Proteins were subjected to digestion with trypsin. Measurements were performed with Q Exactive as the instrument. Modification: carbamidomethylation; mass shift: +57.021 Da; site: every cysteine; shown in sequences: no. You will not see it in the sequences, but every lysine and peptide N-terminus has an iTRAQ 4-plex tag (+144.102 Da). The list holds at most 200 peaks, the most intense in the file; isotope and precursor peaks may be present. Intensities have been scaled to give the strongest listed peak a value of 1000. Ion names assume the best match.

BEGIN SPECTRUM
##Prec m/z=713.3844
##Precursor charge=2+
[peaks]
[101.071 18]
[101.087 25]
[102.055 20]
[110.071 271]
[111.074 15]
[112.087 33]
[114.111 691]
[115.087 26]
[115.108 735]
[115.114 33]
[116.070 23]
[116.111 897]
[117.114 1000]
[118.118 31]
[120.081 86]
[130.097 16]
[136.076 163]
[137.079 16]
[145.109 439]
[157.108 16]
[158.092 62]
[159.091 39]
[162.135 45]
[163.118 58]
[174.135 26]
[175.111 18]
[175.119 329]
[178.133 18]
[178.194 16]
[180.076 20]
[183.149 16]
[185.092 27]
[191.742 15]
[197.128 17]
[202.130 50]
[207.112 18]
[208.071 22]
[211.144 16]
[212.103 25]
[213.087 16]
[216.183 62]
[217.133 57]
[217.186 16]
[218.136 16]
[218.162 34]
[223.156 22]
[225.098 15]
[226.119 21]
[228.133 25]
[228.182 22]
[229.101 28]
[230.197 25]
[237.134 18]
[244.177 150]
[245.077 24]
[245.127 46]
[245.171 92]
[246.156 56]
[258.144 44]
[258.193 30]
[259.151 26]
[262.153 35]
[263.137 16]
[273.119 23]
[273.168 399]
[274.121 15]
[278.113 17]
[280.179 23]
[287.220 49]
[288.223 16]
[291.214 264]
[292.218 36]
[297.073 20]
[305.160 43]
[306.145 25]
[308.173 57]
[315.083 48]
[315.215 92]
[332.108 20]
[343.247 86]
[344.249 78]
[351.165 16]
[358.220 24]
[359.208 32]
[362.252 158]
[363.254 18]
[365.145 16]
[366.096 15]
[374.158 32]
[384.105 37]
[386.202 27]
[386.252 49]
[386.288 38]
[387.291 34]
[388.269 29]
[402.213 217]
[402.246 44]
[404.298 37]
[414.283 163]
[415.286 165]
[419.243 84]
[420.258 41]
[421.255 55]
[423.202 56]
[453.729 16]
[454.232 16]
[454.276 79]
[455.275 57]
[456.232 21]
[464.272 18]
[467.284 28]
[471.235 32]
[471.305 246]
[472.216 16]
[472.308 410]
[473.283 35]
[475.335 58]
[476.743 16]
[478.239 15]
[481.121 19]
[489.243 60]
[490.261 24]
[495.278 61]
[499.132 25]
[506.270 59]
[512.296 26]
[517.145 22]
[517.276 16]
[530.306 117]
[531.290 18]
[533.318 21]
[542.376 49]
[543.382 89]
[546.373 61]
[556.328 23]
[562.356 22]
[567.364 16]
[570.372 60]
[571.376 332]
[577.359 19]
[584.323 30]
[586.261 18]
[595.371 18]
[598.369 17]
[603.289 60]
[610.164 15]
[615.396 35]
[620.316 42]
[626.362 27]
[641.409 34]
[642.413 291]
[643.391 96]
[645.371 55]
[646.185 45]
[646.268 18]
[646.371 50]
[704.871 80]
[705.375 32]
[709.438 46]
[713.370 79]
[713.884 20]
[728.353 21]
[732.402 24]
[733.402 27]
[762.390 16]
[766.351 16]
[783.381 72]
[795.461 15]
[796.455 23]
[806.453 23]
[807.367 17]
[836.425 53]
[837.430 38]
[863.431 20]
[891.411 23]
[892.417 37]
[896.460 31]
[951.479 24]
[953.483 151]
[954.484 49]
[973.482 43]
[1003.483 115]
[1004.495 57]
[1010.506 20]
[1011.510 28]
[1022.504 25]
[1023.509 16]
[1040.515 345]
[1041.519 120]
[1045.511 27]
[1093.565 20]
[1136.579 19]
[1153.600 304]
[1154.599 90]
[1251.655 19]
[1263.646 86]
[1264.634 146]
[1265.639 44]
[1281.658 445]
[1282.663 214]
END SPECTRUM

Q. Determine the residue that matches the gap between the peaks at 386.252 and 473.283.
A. The spacing comes out at 87.031. That corresponds to serine (S), residue mass 87.032.

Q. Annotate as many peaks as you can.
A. 101.071 -> immonium Q; 112.087 -> immonium R-NH3; 114.111 -> reporter ion; 115.108 -> reporter ion; 115.114 -> reporter ion; 116.111 -> reporter ion; 117.114 -> reporter ion; 118.118 -> reporter ion isotope; 120.081 -> immonium F; 136.076 -> immonium Y; 137.079 -> immonium Y isotope; 145.109 -> whole tag; 157.108 -> y1-H2O; 158.092 -> y1-NH3; 175.119 -> y1; 245.171 -> a1; 258.144 -> internal-ISG; 273.168 -> b1; 305.160 -> y2-NH3; 365.145 -> internal-YNS; 386.252 -> b2; 402.213 -> y3-NH3; 419.243 -> y3; 473.283 -> b3; 489.243 -> y4-NH3; 506.270 -> y4; 512.296 -> b4-H2O; 530.306 -> b4; 603.289 -> y5-NH3; 615.396 -> a5; 620.316 -> y5; 626.362 -> b5-NH3; 643.391 -> b5; 704.871 -> parent-NH3++; 705.375 -> parent-NH3++ isotope; 766.351 -> y6-NH3; 783.381 -> y6; 806.453 -> b6; 896.460 -> y7; 953.483 -> y8; 954.484 -> y8 isotope; 1022.504 -> y9-H2O; 1023.509 -> y9-H2O isotope; 1040.515 -> y9; 1041.519 -> y9 isotope; 1136.579 -> y10-NH3; 1153.600 -> y10; 1154.599 -> y10 isotope; 1251.655 -> b10

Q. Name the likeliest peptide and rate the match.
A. QISGIYNSPFR
Confidence in the match: high, 99%

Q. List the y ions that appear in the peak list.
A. y1, y3, y4, y5, y6, y7, y8, y9 and y10.

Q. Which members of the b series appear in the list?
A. b1, b2, b3, b4, b5, b6 and b10.

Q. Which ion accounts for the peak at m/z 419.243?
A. At m/z 419.243 the ion is y3, which denotes the last 3 residues (PFR), charge 1+.

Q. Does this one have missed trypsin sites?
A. None present.